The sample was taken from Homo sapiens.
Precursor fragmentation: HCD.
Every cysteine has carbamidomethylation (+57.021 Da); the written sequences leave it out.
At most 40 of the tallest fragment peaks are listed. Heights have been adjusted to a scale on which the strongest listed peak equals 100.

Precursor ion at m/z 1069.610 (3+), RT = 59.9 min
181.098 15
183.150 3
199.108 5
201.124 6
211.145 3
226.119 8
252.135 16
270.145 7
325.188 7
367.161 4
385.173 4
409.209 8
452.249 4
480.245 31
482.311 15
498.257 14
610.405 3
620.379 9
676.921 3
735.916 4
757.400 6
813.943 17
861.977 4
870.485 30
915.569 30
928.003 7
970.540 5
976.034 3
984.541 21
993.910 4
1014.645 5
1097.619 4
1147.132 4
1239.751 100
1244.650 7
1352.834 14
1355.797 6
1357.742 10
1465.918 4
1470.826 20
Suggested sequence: DLPTAPLYKDEKEQLIIPQVPLFNILAK (prob. 0.60)
Neutral mass: 3205.808 Da
Fragment annotation: 181.098 [PT-H2O internal] | 183.150 [LP-CO internal] | 199.108 [PT internal] | 201.124 [a2] | 211.145 [LP internal] | 226.119 [PQ internal] | 252.135 [PTA-H2O internal] | 270.145 [PTA internal] | 325.188 [PQV internal] | 409.209 [b4-H2O] | 480.245 [b5-H2O] | 498.257 [b5] | 620.379 [y11^2] | 676.921 [y12^2] | 915.569 [y8] | 928.003 [b16^2] | 976.034 [b17-NH3^2] | 984.541 [b17^2] | 1014.645 [y9] | 1239.751 [y11] | 1352.834 [y12] | 1465.918 [y13]